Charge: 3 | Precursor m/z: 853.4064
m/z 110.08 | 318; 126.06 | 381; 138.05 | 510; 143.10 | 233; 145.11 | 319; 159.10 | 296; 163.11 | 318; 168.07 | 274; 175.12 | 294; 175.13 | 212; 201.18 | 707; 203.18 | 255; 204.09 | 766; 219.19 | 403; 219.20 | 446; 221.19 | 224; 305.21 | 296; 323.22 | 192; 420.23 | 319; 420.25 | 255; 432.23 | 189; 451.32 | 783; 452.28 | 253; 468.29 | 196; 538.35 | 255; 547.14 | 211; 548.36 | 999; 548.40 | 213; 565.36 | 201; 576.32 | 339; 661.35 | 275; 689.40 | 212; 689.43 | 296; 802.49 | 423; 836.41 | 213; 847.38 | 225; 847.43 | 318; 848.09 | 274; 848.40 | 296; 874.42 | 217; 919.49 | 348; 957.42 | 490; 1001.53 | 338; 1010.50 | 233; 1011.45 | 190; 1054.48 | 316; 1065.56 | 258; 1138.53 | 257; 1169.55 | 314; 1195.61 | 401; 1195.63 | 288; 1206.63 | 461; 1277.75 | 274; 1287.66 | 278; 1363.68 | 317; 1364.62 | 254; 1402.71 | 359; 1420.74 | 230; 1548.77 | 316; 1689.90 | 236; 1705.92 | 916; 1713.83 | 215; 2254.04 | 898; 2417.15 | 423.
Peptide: (+304.21)-FITRDEEPQQYWQTAGER
Estimated probability: 99%
PTMs: an iTRAQ 8-plex tag on the N-terminus; Molecular formula: C106[13C]7H168N31[15N]O36; Calculated monoisotopic mass: 2557.2504 Da; Precursor mass error: -20.7 ppm; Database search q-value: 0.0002; Precursor neutral mass: 2557.197 Da; Residues whose order the peaks leave open: T3-E7, P8-Q9, Q13-T14, A15-E17
Peaks accounted for: y(1) = 175.12, y(4) = 432.23, y(6) = 661.35, y(7) = 847.43, y(8) = 1010.50, y(9) = 1138.53, y(11) = 1363.68, b(1) = 452.28, b(2) = 565.36, b(7) = 1195.63, b(9) = 1420.74, b(10) = 1548.77, b(9)-H2O = 1402.71, tag ion = 305.21

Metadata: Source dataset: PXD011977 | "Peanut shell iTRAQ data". Taxonomy: Arachis hypogaea. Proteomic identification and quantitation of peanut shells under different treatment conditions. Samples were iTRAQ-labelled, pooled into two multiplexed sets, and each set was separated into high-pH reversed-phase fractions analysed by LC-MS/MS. Recorded for this sample: run type: fraction series; material: shell; extract: high-pH reversed-phase peptide fraction; itraq channels: mixed treatment conditions. Digestion protease: trypsin. The mass spectrometer was TripleTOF 5600.